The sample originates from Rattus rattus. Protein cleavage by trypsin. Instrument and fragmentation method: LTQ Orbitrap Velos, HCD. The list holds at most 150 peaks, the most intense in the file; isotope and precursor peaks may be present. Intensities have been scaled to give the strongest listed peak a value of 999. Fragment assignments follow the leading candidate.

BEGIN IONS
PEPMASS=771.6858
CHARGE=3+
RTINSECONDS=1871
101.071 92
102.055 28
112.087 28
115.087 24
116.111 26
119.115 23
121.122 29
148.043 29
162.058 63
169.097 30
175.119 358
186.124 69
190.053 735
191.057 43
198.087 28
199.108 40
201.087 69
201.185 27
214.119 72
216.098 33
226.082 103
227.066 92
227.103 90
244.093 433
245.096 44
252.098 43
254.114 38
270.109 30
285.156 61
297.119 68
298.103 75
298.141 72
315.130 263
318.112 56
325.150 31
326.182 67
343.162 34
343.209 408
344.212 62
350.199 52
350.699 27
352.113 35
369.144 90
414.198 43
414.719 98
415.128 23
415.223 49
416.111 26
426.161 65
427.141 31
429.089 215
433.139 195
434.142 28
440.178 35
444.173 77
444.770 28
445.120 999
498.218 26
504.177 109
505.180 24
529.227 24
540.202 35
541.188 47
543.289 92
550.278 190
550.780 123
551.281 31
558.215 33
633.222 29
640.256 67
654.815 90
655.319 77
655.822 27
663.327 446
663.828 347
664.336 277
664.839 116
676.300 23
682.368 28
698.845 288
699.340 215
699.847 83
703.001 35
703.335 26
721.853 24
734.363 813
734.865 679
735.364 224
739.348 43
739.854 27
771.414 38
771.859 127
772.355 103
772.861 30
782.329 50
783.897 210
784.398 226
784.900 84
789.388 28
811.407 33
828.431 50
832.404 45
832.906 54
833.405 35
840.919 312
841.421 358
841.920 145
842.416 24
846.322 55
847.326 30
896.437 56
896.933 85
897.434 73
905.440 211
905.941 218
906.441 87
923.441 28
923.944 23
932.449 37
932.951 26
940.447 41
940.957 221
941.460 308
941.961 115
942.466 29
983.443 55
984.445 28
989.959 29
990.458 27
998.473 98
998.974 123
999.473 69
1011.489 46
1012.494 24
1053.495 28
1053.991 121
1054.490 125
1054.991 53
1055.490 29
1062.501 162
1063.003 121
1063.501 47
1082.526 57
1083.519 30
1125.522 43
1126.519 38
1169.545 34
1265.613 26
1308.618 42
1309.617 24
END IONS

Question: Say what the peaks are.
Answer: 101.071 -> imm. Q | 102.055 -> imm. E | 112.087 -> imm. R-NH3 | 116.111 -> reporter ion | 119.115 -> reporter ion | 121.122 -> reporter ion | 162.058 -> a1 | 169.097 -> internal AP | 175.119 -> y1 | 186.124 -> internal NV-CO | 190.053 -> b1 | 191.057 -> b1 M+1 | 199.108 -> internal PE-CO | 201.087 -> internal AE | 214.119 -> internal NV | 216.098 -> internal QD-CO | 227.103 -> internal PE | 244.093 -> internal QD | 245.096 -> internal QD M+1 | 254.114 -> b2-CH4SO | 285.156 -> internal NVA | 298.141 -> internal APE | 315.130 -> internal QDA | 318.112 -> b2 | 325.150 -> internal ENV-H2O | 326.182 -> y3-NH3 | 343.162 -> internal ENV | 343.209 -> y3 | 344.212 -> y3 M+1 | 350.199 -> y6++ | 350.699 -> y6++ M+1 | 369.144 -> b3-CH4SO | 414.198 -> internal AENV | 414.719 -> y7++ | 415.128 -> b3-H2O | 415.223 -> y7++ M+1 | 416.111 -> b3-NH3 | 433.139 -> b3 | 434.142 -> b3 M+1 | 440.178 -> b4-CH4SO | 444.173 -> internal QDAE | 498.218 -> internal PEAAE | 504.177 -> b4 | 505.180 -> b4 M+1 | 543.289 -> y5 | 550.278 -> y10++ | 550.780 -> y10++ M+1 | 551.281 -> y10++ M+2 | 633.222 -> b5 | 654.815 -> y12-NH3++ | 655.319 -> y12-NH3++ M+1 | 655.822 -> y12-NH3++ M+2 | 663.327 -> y12++ | 663.828 -> y12++ M+1 | 664.336 -> y12++ M+2 | 664.839 -> y12++ M+3 | 682.368 -> y6-NH3 | 698.845 -> y13++ | 699.340 -> y13++ M+1 | 699.847 -> y13++ M+2 | 734.363 -> y14++ | 734.865 -> y14++ M+1 | 735.364 -> y14++ M+2 | 782.329 -> b7-CH4SO | 783.897 -> y15++ | 784.398 -> y15++ M+1 | 784.900 -> y15++ M+2 | 811.407 -> y7-NH3 | 828.431 -> y7 | 832.404 -> y16-NH3++ | 832.906 -> y16-NH3++ M+1 | 833.405 -> y16-NH3++ M+2 | 840.919 -> y16++ | 841.421 -> y16++ M+1 | 841.920 -> y16++ M+2 | 842.416 -> y16++ M+3 | 896.437 -> y17-H2O++ | 896.933 -> y17-NH3++ | 897.434 -> y17-NH3++ M+1 | 905.440 -> y17++ | 905.941 -> y17++ M+1 | 906.441 -> y17++ M+2 | 932.449 -> y18-NH3++ | 932.951 -> y18-NH3++ M+1 | 940.447 -> y8-NH3 | 940.957 -> y18++ | 941.460 -> y18++ M+1 | 941.961 -> y18++ M+2 | 942.466 -> y18++ M+3 | 989.959 -> y19-NH3++ | 990.458 -> y19-NH3++ M+1 | 998.473 -> y19++ | 998.974 -> y19++ M+1 | 999.473 -> y19++ M+2 | 1011.489 -> y9-NH3 | 1012.494 -> y9-NH3 M+1 | 1053.495 -> y20-H2O++ | 1053.991 -> y20-NH3++ | 1054.490 -> y20-NH3++ M+1 | 1054.991 -> y20-NH3++ M+2 | 1055.490 -> y20-NH3++ M+3 | 1062.501 -> y20++ | 1063.003 -> y20++ M+1 | 1063.501 -> y20++ M+2 | 1082.526 -> y10-NH3 | 1083.519 -> y10-NH3 M+1 | 1308.618 -> y12-NH3 | 1309.617 -> y12-NH3 M+1

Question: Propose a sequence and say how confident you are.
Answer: [Acetyl]-M[Oxidation]QDAENVAAPEAAEERAEPAR
Probability: 0.99
Alternatives: nothing close